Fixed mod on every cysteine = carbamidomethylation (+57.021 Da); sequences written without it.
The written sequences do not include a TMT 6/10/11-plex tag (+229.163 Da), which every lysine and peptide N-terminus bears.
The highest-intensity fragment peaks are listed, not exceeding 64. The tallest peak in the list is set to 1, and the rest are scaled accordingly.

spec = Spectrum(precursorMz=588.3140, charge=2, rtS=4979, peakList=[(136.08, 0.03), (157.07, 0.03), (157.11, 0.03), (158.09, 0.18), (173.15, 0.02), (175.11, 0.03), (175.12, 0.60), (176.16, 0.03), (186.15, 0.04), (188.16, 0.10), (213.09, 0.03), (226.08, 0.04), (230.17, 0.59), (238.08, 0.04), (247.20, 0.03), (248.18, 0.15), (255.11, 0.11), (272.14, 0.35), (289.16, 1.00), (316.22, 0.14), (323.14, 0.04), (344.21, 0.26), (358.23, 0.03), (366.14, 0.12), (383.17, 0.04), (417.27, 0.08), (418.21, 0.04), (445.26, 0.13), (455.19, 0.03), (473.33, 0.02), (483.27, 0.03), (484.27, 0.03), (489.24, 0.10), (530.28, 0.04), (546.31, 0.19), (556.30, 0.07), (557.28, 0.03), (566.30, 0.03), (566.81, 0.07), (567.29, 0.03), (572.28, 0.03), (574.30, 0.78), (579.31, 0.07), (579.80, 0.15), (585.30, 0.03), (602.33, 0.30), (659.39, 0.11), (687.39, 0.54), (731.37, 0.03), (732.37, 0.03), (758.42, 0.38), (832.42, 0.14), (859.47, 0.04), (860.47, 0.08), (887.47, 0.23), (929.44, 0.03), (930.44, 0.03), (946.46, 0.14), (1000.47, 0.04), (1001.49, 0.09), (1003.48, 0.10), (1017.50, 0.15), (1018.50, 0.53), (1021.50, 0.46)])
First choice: NTELAENR
Estimated confidence: firm, 99%
Modified residues: only the fixed ones
Monoisotopic mass: 1174.6145 Da
Error: -0.9 ppm
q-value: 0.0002
Protein: Protein TANC1 (TANC1, Q9C0D5)
Location: 401-408
Measured neutral mass: 1174.613 Da
Residues the ladder does not order: none
Matched peaks: 175.12 is y1; 289.16 is y2; 418.21 is y3; 489.24 is y4; 602.33 is y5; 731.37 is y6; 832.42 is y7; 344.21 is b1; 445.26 is b2; 574.30 is b3; 687.39 is b4; 758.42 is b5; 887.47 is b6; 157.11 is y1-H2O; 158.09 is y1-NH3; 272.14 is y2-NH3; 585.30 is y5-NH3; 556.30 is b3-H2O; 557.28 is b3-NH3; 316.22 is a1; 417.27 is a2; 546.31 is a3; 659.39 is a4; 859.47 is a6; 579.31 is prec-H2O^2; 579.80 is prec-NH3^2; 230.17 is tag ion

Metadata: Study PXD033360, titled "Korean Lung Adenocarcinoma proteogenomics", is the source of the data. This sample is of Homo sapiens origin. Sample details: material: lung tissue; clinical group: never-smoker lung adenocarcinoma without EGFR or ALK alteration; extract: tryptic peptides, high-pH reversed-phase fraction, global proteome; fraction: 10. Peptides were generated by digestion with trypsin. Setup: Q Exactive, HCD.